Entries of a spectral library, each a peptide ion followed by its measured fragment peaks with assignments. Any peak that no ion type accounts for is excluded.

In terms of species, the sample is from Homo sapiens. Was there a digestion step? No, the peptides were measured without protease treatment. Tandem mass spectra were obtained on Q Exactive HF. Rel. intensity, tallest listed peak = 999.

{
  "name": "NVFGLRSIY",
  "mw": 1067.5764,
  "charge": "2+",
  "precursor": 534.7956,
  "msms": [[86.097, 227, "L/I immonium"], [87.056, 50, "a1"], [120.081, 189, "F immonium"], [136.076, 133, "Y immonium"], [173.128, 31, "SI-CO internal"], [182.081, 75, "y1"], [186.123, 999, "a2"], [201.123, 23, "SI internal"], [205.096, 31, "FG internal"], [214.118, 176, "b2"], [361.187, 30, "b3"], [474.281, 51, "FGLR internal"], [521.270, 18, "y4-NH3"], [526.282, 13, "parent-NH3(2+)"], [538.297, 25, "y4"], [651.385, 27, "y5"], [708.403, 189, "y6"], [746.426, 15, "a7"], [774.428, 13, "b7"], [855.471, 466, "y7"]]
}
Reliability: 0.99

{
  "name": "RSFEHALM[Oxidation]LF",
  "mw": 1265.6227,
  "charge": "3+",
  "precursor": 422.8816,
  "msms": [[110.071, 348, "H immonium"], [112.088, 59, "R-NH3 immonium"], [120.081, 999, "F immonium"], [166.086, 280, "y1"], [329.157, 767, "b5(2+)"], [364.677, 562, "b6(2+)"], [421.219, 280, "b7(2+)"], [494.732, 81, "b8(2+)"], [520.250, 137, "b4"]]
}
Reliability: 0.99